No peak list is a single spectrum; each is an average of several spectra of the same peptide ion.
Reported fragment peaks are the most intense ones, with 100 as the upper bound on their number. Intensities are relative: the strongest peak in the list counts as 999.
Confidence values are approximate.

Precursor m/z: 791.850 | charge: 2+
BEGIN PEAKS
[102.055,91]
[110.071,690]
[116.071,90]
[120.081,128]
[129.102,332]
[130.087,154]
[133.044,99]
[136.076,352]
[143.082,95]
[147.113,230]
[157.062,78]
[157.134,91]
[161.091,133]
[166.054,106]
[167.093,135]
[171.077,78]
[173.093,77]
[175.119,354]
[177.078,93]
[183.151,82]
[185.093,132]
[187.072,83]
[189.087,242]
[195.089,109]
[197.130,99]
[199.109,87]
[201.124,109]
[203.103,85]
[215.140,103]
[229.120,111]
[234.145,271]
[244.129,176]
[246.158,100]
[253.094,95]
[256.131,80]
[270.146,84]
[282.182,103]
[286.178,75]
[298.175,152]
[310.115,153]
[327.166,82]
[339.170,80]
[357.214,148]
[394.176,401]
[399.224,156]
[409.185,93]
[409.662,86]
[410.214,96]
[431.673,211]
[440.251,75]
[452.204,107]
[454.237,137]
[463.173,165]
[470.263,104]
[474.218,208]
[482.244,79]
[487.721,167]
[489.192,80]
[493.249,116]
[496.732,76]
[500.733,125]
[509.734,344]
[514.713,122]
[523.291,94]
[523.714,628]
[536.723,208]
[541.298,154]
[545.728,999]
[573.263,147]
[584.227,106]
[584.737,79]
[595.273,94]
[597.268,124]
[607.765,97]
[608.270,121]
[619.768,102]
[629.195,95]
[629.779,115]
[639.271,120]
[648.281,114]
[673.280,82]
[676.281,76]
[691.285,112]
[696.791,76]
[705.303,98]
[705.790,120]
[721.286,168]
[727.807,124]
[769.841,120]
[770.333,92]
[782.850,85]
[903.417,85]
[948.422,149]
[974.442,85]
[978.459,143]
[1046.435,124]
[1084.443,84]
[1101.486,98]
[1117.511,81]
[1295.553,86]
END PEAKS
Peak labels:
147.113 → y1
234.145 → y2
394.176 → y3
493.249 → y4
608.270 → y5
1101.486 → y9
619.768 → y10^2
1295.553 → y11
648.281 → y11^2
189.087 → b2
482.244 → b5
431.673 → b8^2
545.728 → b10^2
595.273 → b11^2
129.102 → y1-18
130.087 → y1-17
1084.443 → y9-17
639.271 → y11-18^2
171.077 → b2-18
270.146 → b3-18
327.166 → b4-18
536.723 → b10-18^2
161.091 → a2
454.237 → a5
782.850 → precursor-18^2
110.071 → H immonium
133.044 → C(cam) immonium
Possible peptides:
- STVGHDLNLDVC[+57.0215]SK, carrying a potassium ion in place of a proton (+37.956 Da) at an undetermined site (99%)
Protein match: Large ribosomal subunit protein bL31 (rpmE, P0A7M9)
Protein positions: 26-39

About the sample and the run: This sample is of Escherichia coli origin. MS2 fragmentation method: HCD.